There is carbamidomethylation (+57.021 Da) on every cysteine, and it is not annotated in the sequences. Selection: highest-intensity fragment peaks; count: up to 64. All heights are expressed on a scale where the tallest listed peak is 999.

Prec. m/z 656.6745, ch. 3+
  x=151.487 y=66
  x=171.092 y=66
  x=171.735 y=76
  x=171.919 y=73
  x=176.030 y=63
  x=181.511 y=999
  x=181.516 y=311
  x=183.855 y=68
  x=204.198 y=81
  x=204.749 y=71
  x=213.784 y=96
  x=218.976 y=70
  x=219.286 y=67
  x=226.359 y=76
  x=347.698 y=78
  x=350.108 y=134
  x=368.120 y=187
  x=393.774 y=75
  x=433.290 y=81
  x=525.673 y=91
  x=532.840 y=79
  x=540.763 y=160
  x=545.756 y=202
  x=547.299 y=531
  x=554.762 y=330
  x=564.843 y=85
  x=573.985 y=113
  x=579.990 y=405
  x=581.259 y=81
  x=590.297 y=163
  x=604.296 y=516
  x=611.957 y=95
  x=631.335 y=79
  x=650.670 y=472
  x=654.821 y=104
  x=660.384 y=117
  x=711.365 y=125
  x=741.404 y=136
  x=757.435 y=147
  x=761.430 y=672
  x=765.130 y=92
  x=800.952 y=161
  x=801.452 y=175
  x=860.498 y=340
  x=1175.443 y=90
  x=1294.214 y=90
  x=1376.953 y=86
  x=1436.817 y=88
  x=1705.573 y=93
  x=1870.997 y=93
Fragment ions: 547.299: y4, 660.384: y5 +L, 761.430: y6 +T, 860.498: y7 +V, 757.435: y13^2, 800.952: y14^2 +S, 579.990: y15^3 +H, 368.120: b3 +DDH, 554.762: b10^2, 604.296: b11^2 +V, 654.821: b12^2 +T, 711.365: b13^2 +L, 350.108: b3-H2O, 545.756: b10-H2O^2, 650.670: p-H2O^3, 801.452: y14^2 iso1
Interpretation: DDHSAKLFGHVTLPQFR, 90%
Elemental formula: C89H134N26O25
Calculated mass: 1967.0013 Da
Cleavages seen: 7 of 16
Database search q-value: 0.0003
Protein match: Uncharacterized protein (CHLRE_02g142126v5, A8JDK1)
Taxon: Chlamydomonas reinhardtii
Neutral mass: 1967.002 Da

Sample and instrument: Taxonomy: Chlamydomonas reinhardtii. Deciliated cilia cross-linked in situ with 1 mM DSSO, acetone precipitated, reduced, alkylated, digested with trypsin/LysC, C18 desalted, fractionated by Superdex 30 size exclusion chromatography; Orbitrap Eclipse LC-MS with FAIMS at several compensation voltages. Conditions of this sample: strain: CC-4422 (dhc1b-3, mt+); genotype: dhc1b-3 temperature-sensitive dynein-2 heavy chain mutant; material: cilia; treatment: 34 °C for 10 hours, in situ DSSO cross-linking; medium: Tris-acetate-phosphate (TAP); extract: DSSO cross-linked peptides, size exclusion chromatography fraction; fraction: SEC B12. Protein digestion was performed with trypsin. For these measurements the instrument was Orbitrap Eclipse.